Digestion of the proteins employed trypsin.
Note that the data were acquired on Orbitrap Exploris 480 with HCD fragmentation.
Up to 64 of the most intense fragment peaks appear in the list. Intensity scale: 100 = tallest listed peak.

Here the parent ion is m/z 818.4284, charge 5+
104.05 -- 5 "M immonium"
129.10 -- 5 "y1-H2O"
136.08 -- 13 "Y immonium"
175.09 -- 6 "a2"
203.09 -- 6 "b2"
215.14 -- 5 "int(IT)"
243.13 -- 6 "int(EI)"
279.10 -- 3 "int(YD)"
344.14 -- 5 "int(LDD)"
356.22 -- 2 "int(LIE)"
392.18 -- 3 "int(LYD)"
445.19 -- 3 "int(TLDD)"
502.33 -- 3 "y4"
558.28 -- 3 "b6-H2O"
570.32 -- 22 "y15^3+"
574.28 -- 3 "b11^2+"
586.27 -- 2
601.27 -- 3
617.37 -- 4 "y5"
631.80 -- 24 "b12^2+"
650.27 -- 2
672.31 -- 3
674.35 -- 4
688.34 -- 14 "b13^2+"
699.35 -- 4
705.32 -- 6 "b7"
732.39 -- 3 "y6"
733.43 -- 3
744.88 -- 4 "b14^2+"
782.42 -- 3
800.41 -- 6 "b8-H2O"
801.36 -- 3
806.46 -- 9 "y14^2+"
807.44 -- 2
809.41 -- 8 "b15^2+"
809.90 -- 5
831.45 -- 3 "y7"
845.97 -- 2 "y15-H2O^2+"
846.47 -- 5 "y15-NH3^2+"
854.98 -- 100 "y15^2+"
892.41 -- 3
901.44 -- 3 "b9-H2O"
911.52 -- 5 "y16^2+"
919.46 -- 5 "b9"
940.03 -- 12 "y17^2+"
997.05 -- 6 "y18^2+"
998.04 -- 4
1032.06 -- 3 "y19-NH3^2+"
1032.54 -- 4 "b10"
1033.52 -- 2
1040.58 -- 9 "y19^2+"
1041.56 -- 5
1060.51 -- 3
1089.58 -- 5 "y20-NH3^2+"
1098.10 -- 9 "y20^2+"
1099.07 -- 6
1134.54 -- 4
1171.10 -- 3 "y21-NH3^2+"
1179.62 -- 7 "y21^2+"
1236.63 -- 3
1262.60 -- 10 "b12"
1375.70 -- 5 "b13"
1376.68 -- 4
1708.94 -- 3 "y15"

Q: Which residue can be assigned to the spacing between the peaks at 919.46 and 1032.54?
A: A difference of 113.08 is observed; it matches leucine or isoleucine (L/I), residue mass 113.08.

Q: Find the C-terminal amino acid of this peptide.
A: The residue is lysine (K).

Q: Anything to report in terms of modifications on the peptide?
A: No modification to report.

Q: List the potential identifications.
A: MAASKSEITLDDLIELYDSNGLPPEIVKDVVDDLNKK - near certain, 99%

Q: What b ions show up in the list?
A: b2, b7, b9, b10, b11, b12, b13, b14 and b15.